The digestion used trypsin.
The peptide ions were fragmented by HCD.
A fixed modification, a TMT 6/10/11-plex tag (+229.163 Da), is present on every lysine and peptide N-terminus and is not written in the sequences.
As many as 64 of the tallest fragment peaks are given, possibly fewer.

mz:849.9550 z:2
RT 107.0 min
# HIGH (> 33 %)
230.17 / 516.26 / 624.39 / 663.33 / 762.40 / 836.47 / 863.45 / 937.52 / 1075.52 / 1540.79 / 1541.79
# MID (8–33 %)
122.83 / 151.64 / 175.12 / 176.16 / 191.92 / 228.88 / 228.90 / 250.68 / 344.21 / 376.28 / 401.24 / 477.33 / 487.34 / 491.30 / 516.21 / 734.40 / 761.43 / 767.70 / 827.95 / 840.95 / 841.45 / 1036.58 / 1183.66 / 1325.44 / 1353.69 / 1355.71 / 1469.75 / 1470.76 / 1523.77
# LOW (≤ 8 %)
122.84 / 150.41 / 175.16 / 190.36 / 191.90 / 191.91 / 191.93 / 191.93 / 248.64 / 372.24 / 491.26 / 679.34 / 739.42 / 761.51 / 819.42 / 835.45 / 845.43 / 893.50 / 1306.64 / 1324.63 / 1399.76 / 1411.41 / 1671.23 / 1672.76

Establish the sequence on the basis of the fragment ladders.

In neutral form, the 2+ precursor at m/z 849.9550 has a mass of 1697.895 Da.

Beginning at water plus a proton (19.018), read the y ions from the C-terminus:
y1 376.28: +357.26 = K(+229.16)
y2 477.33: +101.05 = T
y3 624.39: +147.06 = F
y4 739.42: +115.03 = D
y5 836.47: +97.05 = P
y6 937.52: +101.05 = T
y7 1036.58: +99.06 = V
y8 1183.66: +147.08 = F
y10 1355.71: +172.05 = a mass that would fit D + G
Delta mass, final y ion to intact peptide (MH+): 343.19 = N with the terminal +229.16

The b ladder begins at 1.007 (a proton) and is read from the N-terminus:
b1 344.21: +343.20 = N with the terminal +229.16
b2 401.24: +57.03 = G
b3 516.26: +115.02 = D
b4 663.33: +147.07 = F
b5 762.40: +99.07 = V
b6 863.45: +101.05 = T
b8 1075.52: +212.07 = a mass that would fit D + P
Last b ion to whole peptide (MH+, less water): 605.37 = residues left unassigned

The spectrum is assigned to NGDFVTPDFTK, calculated mass 1697.903 Da.

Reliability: good
Labelled peaks: 230.17 [intact tag] | 344.21 [b1] | 376.28 [y1] | 401.24 [b2] | 477.33 [y2] | 516.26 [b3] | 624.39 [y3] | 663.33 [b4] | 734.40 [a5] | 739.42 [y4] | 762.40 [b5] | 835.45 [a6] | 836.47 [y5] | 840.95 [prec-18^2] | 841.45 [prec-17^2] | 845.43 [b6-18] | 863.45 [b6] | 937.52 [y6] | 1036.58 [y7] | 1075.52 [b8] | 1183.66 [y8] | 1355.71 [y10]